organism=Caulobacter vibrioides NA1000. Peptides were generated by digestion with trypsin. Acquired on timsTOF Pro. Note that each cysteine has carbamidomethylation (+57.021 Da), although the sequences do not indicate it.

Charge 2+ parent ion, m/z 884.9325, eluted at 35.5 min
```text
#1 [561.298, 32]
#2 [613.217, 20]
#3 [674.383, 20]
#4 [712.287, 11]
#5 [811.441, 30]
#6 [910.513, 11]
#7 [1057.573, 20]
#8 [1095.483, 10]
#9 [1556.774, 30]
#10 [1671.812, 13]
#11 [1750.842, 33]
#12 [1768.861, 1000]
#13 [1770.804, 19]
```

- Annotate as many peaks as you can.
  561.298  y5
674.383  y6 +I
811.441  y7 +H
910.513  y8 +V
1057.573  y9 +F
1556.774  y15
1671.812  y16 +D
613.217  b7
712.287  b8 +V
1095.483  b11 +FVH
1768.861  p

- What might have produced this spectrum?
  PDNGGGDVFVHISAVER [99%]

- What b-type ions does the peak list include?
  b7, b8 and b11.

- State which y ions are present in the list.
  y5, y6, y7, y8, y9, y15 and y16.

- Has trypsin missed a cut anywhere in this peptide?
  None present.

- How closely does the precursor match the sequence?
  The deviation from the calculated m/z of 884.9343 is -2.0 ppm.